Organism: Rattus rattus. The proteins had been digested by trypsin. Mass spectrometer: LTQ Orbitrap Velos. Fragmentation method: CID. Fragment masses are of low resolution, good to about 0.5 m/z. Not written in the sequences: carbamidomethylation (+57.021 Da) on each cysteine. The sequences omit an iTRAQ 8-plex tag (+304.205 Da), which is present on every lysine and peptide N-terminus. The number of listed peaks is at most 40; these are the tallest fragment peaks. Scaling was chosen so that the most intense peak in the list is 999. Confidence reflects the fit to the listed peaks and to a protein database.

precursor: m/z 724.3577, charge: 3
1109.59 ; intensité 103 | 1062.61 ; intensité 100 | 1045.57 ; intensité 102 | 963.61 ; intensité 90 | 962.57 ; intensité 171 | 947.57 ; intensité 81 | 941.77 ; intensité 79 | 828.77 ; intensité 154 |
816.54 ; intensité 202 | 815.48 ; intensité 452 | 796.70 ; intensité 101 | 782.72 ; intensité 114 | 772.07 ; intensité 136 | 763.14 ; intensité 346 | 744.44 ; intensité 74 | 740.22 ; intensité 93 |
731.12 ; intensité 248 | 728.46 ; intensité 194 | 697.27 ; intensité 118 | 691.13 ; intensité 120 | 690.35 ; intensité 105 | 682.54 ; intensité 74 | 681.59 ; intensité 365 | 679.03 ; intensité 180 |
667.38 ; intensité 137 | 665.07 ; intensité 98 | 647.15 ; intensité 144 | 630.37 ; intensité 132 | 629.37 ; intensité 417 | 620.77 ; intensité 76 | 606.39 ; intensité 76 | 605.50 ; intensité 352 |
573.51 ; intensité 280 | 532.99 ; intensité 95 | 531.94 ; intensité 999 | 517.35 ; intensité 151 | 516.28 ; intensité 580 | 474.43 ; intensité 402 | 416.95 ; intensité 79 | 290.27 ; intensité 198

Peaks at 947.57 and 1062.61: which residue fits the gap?
It works out to 115.04, which fits aspartate (D) (residue mass 115.03).

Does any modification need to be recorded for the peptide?
Yes. On the peptide: oxidation on M7.

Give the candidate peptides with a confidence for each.
1. RLEEDDM(+15.99)FSVLPEDR (99%)

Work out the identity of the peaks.
290.27 is y2+ +DR, 516.28 is y4+ +PE, 629.37 is y5+ +L, 728.46 is y6+ +V, 815.48 is y7+ +S, 962.57 is y8+ +F, 1109.59 is y9+ +M(+15.99), 416.95 is b4++, 947.57 is b5+ +D, 474.43 is b5++, 1062.61 is b6+ +D, 531.94 is b6++, 605.50 is b7++ +M(+15.99), 679.03 is b8++ +F, 772.07 is b10++ +SV, 828.77 is b11++ +L, 941.77 is b13++ +PE, 1045.57 is b6-NH3+, 763.14 is b10-H2O++, 517.35 is y4+ iso1, 630.37 is y5+ iso1, 816.54 is y7+ iso1, 963.61 is y8+ iso1

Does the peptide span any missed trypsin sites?
1; cleavage was missed after R1.

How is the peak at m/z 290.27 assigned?
The ion y2+ accounts for m/z 290.27: the last 2 residues (DR), charge 1+.